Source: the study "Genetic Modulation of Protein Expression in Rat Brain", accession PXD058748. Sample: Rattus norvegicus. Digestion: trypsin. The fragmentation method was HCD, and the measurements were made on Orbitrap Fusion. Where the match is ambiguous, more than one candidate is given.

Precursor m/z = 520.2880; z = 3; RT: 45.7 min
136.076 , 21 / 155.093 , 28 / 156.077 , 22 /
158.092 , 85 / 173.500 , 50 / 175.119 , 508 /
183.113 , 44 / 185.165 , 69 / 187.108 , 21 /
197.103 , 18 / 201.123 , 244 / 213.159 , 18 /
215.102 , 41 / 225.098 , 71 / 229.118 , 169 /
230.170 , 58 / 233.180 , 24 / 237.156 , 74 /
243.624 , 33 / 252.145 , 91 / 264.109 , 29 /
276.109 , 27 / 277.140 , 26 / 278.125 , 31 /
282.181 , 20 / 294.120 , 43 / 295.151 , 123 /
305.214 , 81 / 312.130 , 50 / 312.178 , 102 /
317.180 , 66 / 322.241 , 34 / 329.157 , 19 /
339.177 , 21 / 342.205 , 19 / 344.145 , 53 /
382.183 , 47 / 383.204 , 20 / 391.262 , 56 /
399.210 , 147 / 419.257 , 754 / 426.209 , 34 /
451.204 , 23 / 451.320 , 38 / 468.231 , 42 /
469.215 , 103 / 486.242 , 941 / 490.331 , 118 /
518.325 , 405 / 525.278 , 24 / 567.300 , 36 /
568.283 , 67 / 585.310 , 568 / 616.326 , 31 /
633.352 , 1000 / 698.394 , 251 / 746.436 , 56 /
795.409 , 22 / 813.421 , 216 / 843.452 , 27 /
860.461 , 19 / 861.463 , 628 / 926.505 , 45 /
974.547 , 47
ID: (+304.21)-NVDLDLVSSHR
Estimated confidence: 0.99
Not ruled out: none
Modified residues: a TMTpro tag on the N-terminus; Calculated monoisotopic mass: 1557.8436 Da; Precursor error: -0.9 ppm; Matched intensity: 90%; Bonds covered: 10 of 10; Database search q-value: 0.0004; Organism: Rattus norvegicus; Order not fixed by the main ion series: none
Annotation:
136.076 , 21 (?) / 155.093 , 28 (?) / 156.077 , 22 (?) /
158.092 , 85 (y1-17) / 173.500 , 50 (?) / 175.119 , 508 (y1) /
183.113 , 44 (?) / 185.165 , 69 (int. LV-28) / 187.108 , 21 (int. VS) /
197.103 , 18 (int. SH-28) / 201.123 , 244 (int. DL-28) / 213.159 , 18 (int. LV) /
215.102 , 41 (int. VD) / 225.098 , 71 (int. SH) / 229.118 , 169 (int. DL) /
230.170 , 58 (?) / 233.180 , 24 (?) / 237.156 , 74 (?) /
243.624 , 33 (y4^2) / 252.145 , 91 (?) / 264.109 , 29 (?) /
276.109 , 27 (?) / 277.140 , 26 (?) / 278.125 , 31 (?) /
282.181 , 20 (?) / 294.120 , 43 (int. SSH-18) / 295.151 , 123 (y2-17) /
305.214 , 81 (whole tag) / 312.130 , 50 (int. SSH) / 312.178 , 102 (y2) /
317.180 , 66 (?) / 322.241 , 34 (?) / 329.157 , 19 (?) /
339.177 , 21 (?) / 342.205 , 19 (int. LDL) / 344.145 , 53 (int. DLD) /
382.183 , 47 (y3-17) / 383.204 , 20 (?) / 391.262 , 56 (a1) /
399.210 , 147 (y3) / 419.257 , 754 (b1) / 426.209 , 34 (?) /
451.204 , 23 (?) / 451.320 , 38 (?) / 468.231 , 42 (y4-18) /
469.215 , 103 (y4-17) / 486.242 , 941 (y4) / 490.331 , 118 (a2) /
518.325 , 405 (b2) / 525.278 , 24 (?) / 567.300 , 36 (y5-18) /
568.283 , 67 (y5-17) / 585.310 , 568 (y5) / 616.326 , 31 (b3-17) /
633.352 , 1000 (b3) / 698.394 , 251 (y6) / 746.436 , 56 (b4) /
795.409 , 22 (y7-18) / 813.421 , 216 (y7) / 843.452 , 27 (b5-18) /
860.461 , 19 (?) / 861.463 , 628 (b5) / 926.505 , 45 (y8) /
974.547 , 47 (b6)